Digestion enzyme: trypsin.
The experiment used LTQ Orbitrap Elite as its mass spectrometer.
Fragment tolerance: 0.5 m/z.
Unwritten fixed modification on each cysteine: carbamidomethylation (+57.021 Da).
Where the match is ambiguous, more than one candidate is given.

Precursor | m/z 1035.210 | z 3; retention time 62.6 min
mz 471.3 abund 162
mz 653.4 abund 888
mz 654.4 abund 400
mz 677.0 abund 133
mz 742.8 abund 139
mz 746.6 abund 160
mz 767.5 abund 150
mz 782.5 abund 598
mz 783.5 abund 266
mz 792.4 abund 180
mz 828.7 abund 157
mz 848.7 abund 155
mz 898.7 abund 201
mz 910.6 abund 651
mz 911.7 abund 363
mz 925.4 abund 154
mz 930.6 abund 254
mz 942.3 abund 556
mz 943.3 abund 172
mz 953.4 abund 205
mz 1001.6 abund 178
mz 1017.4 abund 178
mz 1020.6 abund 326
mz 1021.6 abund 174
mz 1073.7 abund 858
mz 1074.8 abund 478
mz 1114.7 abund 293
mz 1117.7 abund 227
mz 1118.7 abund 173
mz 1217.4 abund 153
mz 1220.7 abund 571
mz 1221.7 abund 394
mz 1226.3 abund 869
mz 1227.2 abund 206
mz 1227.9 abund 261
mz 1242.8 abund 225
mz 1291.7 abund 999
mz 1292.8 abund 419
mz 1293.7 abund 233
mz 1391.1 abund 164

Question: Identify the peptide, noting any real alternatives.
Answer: WQRPAQYAIQQLETVAFYKEPLGNPR
Posterior probability: 0.99

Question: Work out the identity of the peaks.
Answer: [(1291.7, "y_11"), (653.4, "y_6"), (1226.3, "b_20++"), (1073.7, "y_9"), (910.6, "y_8"), (782.5, "y_7"), (1220.7, "y_10"), (1074.8, "y_9 M+1"), (1292.8, "y_11 M+1"), (654.4, "y_6 M+1"), (1221.7, "y_10 M+1"), (911.7, "y_8 M+1"), (1114.7, "b_9"), (783.5, "y_7 M+1"), (930.6, "b_7"), (1242.8, "b_10"), (1001.6, "b_8"), (471.3, "b_3"), (746.6, "y_13++"), (848.7, "b_14-H2O++"), (1217.4, "b_20-H2O++"), (767.5, "b_6"), (742.8, "b_12++")]